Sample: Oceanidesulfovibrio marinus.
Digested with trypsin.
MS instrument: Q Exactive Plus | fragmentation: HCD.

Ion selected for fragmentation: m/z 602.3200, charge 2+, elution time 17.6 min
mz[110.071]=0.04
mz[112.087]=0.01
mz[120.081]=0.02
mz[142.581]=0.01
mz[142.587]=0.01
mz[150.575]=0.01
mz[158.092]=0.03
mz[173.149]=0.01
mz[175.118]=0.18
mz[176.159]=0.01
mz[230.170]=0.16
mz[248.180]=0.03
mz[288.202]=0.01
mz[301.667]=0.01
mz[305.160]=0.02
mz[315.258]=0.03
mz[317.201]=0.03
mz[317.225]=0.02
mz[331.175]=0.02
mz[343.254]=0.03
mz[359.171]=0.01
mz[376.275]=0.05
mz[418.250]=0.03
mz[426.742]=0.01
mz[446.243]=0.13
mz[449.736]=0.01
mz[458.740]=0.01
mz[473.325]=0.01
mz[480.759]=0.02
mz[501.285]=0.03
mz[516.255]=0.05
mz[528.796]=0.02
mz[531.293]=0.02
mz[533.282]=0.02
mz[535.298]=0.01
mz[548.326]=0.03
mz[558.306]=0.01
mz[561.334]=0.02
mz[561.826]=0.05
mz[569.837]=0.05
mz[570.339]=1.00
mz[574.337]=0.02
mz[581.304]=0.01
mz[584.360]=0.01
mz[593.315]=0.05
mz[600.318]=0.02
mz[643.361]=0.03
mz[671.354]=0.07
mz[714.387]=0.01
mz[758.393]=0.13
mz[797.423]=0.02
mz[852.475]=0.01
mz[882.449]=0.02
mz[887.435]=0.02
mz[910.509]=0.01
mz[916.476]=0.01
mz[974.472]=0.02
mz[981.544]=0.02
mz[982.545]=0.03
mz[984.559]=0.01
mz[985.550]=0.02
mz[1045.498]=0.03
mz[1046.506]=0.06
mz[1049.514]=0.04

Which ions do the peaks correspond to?
175.118 = y1 +R, 533.282 = y5, 331.175 = y7^2 +GA, 758.393 = y8 +P, 887.435 = y9 +E, 317.201 = b1 +[TMT6plex]-S, 446.243 = b2 +E, 600.318 = b4 +PG, 671.354 = b5 +A, 882.449 = b8 +PGG, 158.092 = y1-NH3, 305.160 = y2-NH3, 516.255 = y5-NH3, 418.250 = a2, 643.361 = a5, 593.315 = parent-H2O^2, 359.171 = internal PGGF, 112.087 = R-NH3 immonium, 120.081 = F immonium, 230.170 = tag ion

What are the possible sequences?
[TMT6plex]-SEPGAPGGFR
Reliability: confident

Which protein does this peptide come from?
Probable lipid II flippase MurJ (murJ, A0ABX6NHE0), residues 215 to 224; it is shared, with other genes numbering 1.